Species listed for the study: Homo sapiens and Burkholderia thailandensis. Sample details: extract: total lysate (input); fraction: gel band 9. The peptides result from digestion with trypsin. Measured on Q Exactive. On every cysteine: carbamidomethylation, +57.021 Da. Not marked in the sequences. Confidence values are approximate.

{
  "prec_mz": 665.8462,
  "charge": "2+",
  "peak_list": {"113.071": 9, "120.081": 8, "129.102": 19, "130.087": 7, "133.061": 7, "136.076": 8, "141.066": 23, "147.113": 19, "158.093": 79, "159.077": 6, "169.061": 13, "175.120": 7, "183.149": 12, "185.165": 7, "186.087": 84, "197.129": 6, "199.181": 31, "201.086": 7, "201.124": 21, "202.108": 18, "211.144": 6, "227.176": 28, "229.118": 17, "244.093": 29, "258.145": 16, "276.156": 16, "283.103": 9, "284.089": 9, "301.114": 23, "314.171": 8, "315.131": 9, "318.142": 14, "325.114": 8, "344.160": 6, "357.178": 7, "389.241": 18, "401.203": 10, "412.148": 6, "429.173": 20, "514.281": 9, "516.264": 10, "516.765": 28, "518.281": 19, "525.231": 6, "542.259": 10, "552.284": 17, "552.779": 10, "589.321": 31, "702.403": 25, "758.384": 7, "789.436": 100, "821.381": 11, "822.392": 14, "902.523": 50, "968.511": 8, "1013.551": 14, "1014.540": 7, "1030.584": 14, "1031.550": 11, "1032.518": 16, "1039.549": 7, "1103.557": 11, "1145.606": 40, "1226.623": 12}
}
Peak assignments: 147.113 y(1) | 276.156 y(2) | 389.241 y(3) | 518.281 y(4) | 589.321 y(5) | 702.403 y(6) | 789.436 y(7) | 902.523 y(8) | 1030.584 y(9) | 1145.606 y(10) | 186.087 b(2) | 301.114 b(3) | 429.173 b(4) | 542.259 b(5) | 129.102 y(1)-H2O | 130.087 y(1)-NH3 | 258.145 y(2)-H2O | 1013.551 y(9)-NH3 | 169.061 b(2)-NH3 | 283.103 b(3)-H2O | 284.089 b(3)-NH3 | 412.148 b(4)-NH3 | 525.231 b(5)-NH3 | 158.093 a(2) | 201.086 int AE | 201.124 int LS | 244.093 int DQ | 314.171 int LAE | 315.131 int ADQ | 357.178 int DQL | 401.203 int SLAE
Proposed sequence: NADQLSLAEIEK (prob. 99%)
PTMs: none
Calculated monoisotopic mass: 1329.6776 Da
Precursor mass error: +0.2 ppm
Intensity explained: 65%
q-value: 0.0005
Stretches of unproven order: N1-A2